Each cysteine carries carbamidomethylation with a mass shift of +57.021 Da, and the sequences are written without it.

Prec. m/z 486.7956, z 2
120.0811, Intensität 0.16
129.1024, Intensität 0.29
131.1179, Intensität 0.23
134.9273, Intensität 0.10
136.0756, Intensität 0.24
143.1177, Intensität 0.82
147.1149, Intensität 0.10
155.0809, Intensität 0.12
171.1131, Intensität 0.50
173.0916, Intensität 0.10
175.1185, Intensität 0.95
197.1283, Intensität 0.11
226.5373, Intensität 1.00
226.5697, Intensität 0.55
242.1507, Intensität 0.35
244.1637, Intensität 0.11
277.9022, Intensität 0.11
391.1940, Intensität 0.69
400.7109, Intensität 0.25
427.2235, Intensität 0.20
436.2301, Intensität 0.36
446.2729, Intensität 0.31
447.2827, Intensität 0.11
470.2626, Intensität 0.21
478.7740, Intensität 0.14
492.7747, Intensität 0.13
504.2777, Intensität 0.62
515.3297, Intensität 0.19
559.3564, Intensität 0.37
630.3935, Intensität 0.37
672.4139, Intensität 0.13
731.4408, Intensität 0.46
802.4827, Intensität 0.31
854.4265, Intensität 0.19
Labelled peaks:
| m/z | ion |
|---|---|
| 175.1185 | y1 +R |
| 446.2729 | y4 +ALS |
| 559.3564 | y5 +L |
| 630.3935 | y6 +A |
| 731.4408 | y7 +T |
| 802.4827 | y8 +A |
| 171.1131 | b2 +GL |
| 242.1507 | b3 +A |
| 143.1177 | a2 |
| 155.0809 | int. AT-18 |
| 173.0916 | int. AT |
Top hit: GLATALALSR (firm, 98%)
Modified residues: none | Monoisotopic mass: 971.5764 Da | Mass error: +0.3 ppm | Matched intensity: 43% | Backbone bonds with an ion: 6 of 9 | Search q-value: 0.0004 | Neutral mass: 971.577 Da

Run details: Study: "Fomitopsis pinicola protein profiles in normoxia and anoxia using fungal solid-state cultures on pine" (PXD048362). Source organism: Fomitopsis pinicola. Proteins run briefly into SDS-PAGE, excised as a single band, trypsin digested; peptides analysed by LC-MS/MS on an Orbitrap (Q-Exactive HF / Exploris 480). The digesting enzyme was trypsin. MS used: Orbitrap Exploris 480.